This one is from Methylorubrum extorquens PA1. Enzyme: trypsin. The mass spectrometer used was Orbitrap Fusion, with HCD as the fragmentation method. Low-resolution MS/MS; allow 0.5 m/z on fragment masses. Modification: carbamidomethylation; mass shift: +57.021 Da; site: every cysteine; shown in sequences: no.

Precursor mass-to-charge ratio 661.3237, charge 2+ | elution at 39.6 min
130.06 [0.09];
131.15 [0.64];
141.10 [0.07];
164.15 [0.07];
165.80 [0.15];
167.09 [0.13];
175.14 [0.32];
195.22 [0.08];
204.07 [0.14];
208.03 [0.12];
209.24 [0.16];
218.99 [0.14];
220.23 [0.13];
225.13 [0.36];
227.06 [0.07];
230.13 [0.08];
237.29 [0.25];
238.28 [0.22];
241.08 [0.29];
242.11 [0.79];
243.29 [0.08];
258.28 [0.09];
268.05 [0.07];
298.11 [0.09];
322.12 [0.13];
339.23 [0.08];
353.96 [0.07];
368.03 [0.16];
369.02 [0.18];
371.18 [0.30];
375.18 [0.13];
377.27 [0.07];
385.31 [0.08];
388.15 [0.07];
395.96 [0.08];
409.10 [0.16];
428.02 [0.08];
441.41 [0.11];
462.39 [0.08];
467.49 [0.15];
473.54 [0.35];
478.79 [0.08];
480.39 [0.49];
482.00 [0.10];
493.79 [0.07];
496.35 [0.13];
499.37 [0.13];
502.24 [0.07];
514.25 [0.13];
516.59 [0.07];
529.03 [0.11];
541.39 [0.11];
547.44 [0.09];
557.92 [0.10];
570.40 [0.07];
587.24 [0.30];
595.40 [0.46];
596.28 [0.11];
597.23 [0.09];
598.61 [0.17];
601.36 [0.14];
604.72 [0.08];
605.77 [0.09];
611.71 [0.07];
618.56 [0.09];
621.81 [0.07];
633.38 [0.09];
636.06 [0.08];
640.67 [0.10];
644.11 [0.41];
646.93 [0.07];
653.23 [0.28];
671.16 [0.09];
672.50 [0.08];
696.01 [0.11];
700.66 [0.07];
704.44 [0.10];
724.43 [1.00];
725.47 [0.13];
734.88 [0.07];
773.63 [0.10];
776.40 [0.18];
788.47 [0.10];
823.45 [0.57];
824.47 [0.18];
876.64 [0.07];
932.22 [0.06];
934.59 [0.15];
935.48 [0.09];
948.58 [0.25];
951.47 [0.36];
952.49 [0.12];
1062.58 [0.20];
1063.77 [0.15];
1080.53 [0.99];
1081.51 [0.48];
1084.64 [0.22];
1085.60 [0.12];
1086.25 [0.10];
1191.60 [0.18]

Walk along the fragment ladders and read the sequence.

In neutral form, the 2+ precursor at m/z 661.3237 has a mass of 1320.633 Da.

y ladder, starting at 19.018 for water plus a proton, read from the C-terminus:
y1 175.14: +156.12 = R
y2 322.12: +146.98 = F
y4 480.39: +158.27 = a gap that may be A + S, or G + T (this step gives no order)
y5 595.40: +115.01 = D
y6 724.43: +129.03 = E
y7 823.45: +99.02 = V
y8 951.47: +128.02 = K/Q
y9 1080.53: +129.06 = E
Remaining mass between the last y ion and MH+: 241.11 = a gap that may be K/Q + L/I (this step gives no order)

b ions read from the N-terminal end; the starting point is a proton (1.007):
b2 242.11: +241.10 = a gap that may be K/Q + L/I (this step gives no order)
b3 371.18: +129.07 = E
b4 499.37: +128.19 = K/Q

Result: {241.10}E(K/Q)VED{158.27}FR, incomplete where a mass is shown.

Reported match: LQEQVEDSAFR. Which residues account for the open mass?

LQ accounts for the 241.10 gap (calc. 241.143).
SA accounts for the 158.27 gap (calc. 158.069).
Whole peptide: calculated 1320.631 Da, measured 1320.633.

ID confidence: almost certain
Assignments: 175.14 -> y1 | 322.12 -> y2 | 480.39 -> y4 | 595.40 -> y5 | 724.43 -> y6 | 823.45 -> y7 | 951.47 -> y8 | 1080.53 -> y9 | 242.11 -> b2 | 371.18 -> b3 | 499.37 -> b4 | 462.39 -> y4-H2O | 1191.60 -> y10-NH3 | 225.13 -> b2-NH3 | 570.40 -> a5 | 596.28 -> y5 isotope | 725.47 -> y6 isotope | 824.47 -> y7 isotope | 952.49 -> y8 isotope | 1081.51 -> y9 isotope